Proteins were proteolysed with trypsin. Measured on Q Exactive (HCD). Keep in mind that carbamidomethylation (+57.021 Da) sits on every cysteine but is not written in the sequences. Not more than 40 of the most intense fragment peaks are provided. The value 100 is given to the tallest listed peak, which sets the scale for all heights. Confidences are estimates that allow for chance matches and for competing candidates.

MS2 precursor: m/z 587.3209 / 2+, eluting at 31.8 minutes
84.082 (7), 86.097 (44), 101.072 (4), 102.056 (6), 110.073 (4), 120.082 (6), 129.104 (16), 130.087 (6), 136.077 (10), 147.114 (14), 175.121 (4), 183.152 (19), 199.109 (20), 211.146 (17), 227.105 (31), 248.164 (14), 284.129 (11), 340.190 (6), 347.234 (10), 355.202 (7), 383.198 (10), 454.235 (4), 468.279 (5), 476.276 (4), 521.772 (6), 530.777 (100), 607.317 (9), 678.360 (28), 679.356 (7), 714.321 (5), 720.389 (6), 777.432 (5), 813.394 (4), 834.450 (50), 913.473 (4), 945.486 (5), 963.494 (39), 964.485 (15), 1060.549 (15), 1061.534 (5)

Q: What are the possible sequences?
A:
  LPEGVAMEVTK | firm

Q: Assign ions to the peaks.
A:
m/z 530.777: y10^2+
m/z 834.450: y8
m/z 86.097: Imm-L/I
m/z 963.494: y9
m/z 227.105: int. PE
m/z 678.360: y6
m/z 199.109: int. PE-CO
m/z 183.152: a2
m/z 211.146: b2
m/z 129.104: y1-H2O
m/z 1060.549: y10
m/z 147.114: y1
m/z 248.164: y2
m/z 284.129: int. PEG
m/z 383.198: int. PEGV
m/z 347.234: y3
m/z 607.317: y5
m/z 84.082: Imm-K-NH3
m/z 340.190: b3
m/z 130.087: y1-NH3
m/z 102.056: Imm-E
m/z 521.772: y10-H2O^2+
m/z 945.486: y9-H2O
m/z 777.432: y7
m/z 454.235: int. PEGVA
m/z 476.276: y4

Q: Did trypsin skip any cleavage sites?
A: Zero missed sites.